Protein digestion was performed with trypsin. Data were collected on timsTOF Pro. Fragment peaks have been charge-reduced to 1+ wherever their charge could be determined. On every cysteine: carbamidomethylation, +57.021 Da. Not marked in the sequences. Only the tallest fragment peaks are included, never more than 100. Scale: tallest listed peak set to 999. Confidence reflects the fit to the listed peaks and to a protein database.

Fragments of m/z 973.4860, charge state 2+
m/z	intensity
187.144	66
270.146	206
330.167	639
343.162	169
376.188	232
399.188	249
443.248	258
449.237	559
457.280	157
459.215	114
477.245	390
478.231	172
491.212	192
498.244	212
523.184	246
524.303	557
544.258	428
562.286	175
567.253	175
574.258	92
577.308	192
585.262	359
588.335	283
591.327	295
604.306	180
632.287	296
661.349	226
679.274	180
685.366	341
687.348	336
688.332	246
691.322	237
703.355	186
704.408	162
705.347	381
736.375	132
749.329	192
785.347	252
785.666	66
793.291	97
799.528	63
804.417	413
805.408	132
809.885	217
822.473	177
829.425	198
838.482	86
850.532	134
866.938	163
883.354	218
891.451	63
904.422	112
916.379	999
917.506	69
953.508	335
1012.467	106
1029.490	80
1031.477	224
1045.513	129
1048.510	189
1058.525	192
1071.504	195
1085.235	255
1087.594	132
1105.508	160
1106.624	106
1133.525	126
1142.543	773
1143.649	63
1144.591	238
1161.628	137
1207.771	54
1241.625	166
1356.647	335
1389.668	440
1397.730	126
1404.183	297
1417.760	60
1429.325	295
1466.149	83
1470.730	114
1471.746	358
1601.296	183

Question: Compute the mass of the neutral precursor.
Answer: 1944.957 Da, the result of (m/z minus 1.00728) times 2.

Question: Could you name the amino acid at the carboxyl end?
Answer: K, lysine.

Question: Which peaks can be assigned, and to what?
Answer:
| m/z | ion |
|---|---|
| 187.14 | a2 |
| 330.17 | b3 |
| 376.19 | int. LDF |
| 491.21 | int. DFID |
| 567.25 | y5-H2O |
| 585.26 | y5 |
| 687.35 | b6-H2O |
| 705.35 | b6 |
| 785.35 | y7 |
| 804.42 | b7 |
| 916.38 | y8 |
| 917.51 | b8 |
| 1142.54 | y10 |
| 1161.63 | b10 |
| 1241.63 | y11 |
| 1356.65 | y12 |

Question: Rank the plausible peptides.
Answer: TLDFIDVLLMAEDEHGK
Confidence: 99%

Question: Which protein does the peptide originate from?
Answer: Cytochrome P450 CYP4F13 (Cyp4f13, Q99N19), residues 294 to 310.

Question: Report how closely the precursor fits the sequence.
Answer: We calculate m/z 973.4824, so the error is +3.7 ppm.